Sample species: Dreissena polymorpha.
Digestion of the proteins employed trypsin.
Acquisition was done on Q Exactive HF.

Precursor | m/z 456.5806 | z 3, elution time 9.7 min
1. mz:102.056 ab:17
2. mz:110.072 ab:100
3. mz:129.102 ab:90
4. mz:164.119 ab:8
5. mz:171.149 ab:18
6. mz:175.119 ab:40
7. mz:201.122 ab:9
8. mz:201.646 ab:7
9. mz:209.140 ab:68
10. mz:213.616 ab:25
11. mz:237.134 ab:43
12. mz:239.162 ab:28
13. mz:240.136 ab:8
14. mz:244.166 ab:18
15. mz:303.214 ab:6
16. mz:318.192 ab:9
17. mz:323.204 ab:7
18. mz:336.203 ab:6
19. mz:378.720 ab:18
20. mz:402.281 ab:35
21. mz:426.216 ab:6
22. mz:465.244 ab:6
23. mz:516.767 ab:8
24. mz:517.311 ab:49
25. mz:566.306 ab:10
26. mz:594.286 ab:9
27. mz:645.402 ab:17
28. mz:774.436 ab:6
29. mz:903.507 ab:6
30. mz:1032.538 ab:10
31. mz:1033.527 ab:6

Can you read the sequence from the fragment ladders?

The precursor is at m/z 456.5806, its charge is 3+, and its neutral mass is 1366.720 Da.

y-ion ladder, read starting at the C-terminus, from H2O plus a proton (19.018):
y1 175.119: +156.101 = R
y2 303.214: +128.095 = K
y3 402.281: +99.067 = V
y4 517.311: +115.030 = D
y5 645.402: +128.091 = K
y6 774.436: +129.034 = E
y8 1032.538: +258.102 = perhaps E + E
Gap from the last y ion to MH+: 335.19 = a gap (residues unknown)

Beginning at a proton (1.007), read the b ions from the N-terminus:
b2 237.134: +236.127 = a gap consistent with H + V
b3 336.203: +99.069 = V
b4 465.244: +129.041 = E
b5 594.286: +129.042 = E

These steps get as far as (236.127 Da)VEEEKDVKR, leaving the gaps open.

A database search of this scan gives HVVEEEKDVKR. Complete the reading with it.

- HV: calculated 236.127, observed 236.127
Peptide mass: 1366.720 Da (calculated).

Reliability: very high, 99%
Peaks accounted for: 175.119 y_1 | 303.214 y_2 | 402.281 y_3 | 201.646 y_3++ | 517.311 y_4 | 645.402 y_5 | 323.204 y_5++ | 774.436 y_6 | 1032.538 y_8 | 516.767 y_8++ | 566.306 y_9++ | 237.134 b_2 | 336.203 b_3 | 465.244 b_4 | 594.286 b_5 | 426.216 b_7++ | 378.720 y_6-H2O++ | 318.192 b_3-H2O | 209.140 a_2 | 102.056 immonium E | 110.072 immonium H